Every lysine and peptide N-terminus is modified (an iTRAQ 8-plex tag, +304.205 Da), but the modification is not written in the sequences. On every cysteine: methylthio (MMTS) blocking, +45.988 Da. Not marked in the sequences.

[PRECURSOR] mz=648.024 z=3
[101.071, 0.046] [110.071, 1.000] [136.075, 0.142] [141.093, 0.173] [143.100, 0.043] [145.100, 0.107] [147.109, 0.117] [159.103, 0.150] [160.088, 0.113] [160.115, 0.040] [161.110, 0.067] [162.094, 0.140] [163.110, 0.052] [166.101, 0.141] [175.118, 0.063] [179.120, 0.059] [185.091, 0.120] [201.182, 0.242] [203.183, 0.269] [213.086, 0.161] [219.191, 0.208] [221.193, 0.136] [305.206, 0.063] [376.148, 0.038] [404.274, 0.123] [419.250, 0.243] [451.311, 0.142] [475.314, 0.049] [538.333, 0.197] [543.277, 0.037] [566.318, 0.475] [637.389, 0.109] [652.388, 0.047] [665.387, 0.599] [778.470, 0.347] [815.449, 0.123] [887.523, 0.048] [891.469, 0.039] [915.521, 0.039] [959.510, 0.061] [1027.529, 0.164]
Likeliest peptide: NFVIHPDYNSK (very strong)
Chemical formula: C75[13C]14H136N22[15N]2O24
Explained intensity: 57%
Bonds covered: 8 of 10
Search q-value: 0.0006
Order not shown by the fragments: P6-D7, N9-S10
Marked peaks: {"451.311": "y_1", "652.388": "y_3", "815.449": "y_4", "1027.529": "y_6", "419.250": "b_1", "566.318": "b_2", "665.387": "b_3", "778.470": "b_4", "915.521": "b_5", "637.389": "a_3", "185.091": "PD-CO internal", "213.086": "PD internal", "376.148": "PDY internal", "110.071": "immonium H", "136.075": "immonium Y"}

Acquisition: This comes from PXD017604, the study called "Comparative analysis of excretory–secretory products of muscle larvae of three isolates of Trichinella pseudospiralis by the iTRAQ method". The sample derives from Trichinella pseudospiralis. Recorded for this sample: material: excretory-secretory products of muscle larvae; time: muscle larva stage; isolates mixed: USA, Australia, Russia (2 channels each). enzyme=trypsin. Acquisition was done on Q Exactive.